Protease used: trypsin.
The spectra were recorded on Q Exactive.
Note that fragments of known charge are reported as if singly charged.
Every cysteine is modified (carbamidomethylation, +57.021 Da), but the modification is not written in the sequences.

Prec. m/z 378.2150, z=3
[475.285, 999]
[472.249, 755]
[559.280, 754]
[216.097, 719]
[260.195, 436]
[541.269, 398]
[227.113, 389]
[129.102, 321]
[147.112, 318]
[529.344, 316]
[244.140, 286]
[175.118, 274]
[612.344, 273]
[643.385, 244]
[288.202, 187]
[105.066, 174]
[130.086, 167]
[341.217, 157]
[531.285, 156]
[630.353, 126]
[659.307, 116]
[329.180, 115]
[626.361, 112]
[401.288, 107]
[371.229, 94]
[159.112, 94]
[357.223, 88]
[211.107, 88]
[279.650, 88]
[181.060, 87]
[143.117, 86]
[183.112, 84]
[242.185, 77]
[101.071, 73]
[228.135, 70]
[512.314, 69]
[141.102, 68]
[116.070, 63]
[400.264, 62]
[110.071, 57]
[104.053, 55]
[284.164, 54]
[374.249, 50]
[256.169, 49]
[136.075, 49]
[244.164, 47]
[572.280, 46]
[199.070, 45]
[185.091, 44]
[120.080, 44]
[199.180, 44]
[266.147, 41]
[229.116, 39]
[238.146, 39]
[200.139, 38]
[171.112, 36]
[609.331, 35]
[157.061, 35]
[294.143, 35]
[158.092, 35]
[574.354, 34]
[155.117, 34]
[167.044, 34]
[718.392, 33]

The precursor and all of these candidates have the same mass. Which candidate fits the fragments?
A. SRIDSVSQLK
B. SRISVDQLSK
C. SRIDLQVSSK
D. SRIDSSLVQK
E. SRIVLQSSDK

SRIDSVSQLK, listed as A. Ion types: b and y; matched: 9 for A, 5 for B, 4 for C, 7 for D and 3 for E.

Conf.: 99%
Annotation:
ion	m/z
y1	147.112
y2	260.195
y4	475.285
y4++	238.146
y5	574.354
b2	244.140
b3	357.223
b4	472.249
b5	559.280
y1-H2O	129.102
y1-NH3	130.086
y2-H2O	242.185
y3-NH3	371.229
b2-NH3	227.113
b5-H2O	541.269
a5	531.285
SQ internal	216.097
ID internal	229.116
SQL internal	329.180
imm Q	101.071